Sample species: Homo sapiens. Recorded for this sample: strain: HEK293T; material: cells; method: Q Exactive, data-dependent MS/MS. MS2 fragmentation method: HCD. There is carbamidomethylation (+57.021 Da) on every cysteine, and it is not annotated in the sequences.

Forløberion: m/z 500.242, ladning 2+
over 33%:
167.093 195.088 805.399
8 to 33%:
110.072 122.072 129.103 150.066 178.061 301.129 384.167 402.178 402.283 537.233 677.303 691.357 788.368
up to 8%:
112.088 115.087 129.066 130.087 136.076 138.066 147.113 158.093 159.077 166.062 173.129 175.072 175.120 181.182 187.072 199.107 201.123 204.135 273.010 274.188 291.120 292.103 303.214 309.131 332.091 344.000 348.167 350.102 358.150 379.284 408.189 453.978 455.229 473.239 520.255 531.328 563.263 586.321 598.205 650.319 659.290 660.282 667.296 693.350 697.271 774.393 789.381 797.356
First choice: GHNCEVRK (prob. 99%)
Elemental formula: C39H66N16O13S; Explained intensity: 56%; Cleavages seen: 6 of 7; Measured neutral mass: 998.469 Da; Order not shown by the fragments: G1-H2
Matched peaks: y1 (147.113), y2 (303.214), y3 (402.283), y4 (531.328), y5 (691.357), y6 (805.399), b2 (195.088), b3 (309.131), b5 (598.205), b6 (697.271), y1-H2O (129.103), y1-NH3 (130.087), y6-NH3 (788.368), b3-H2O (291.120), b3-NH3 (292.103), a2 (167.093), immonium H (110.072), immonium R-NH3 (112.088)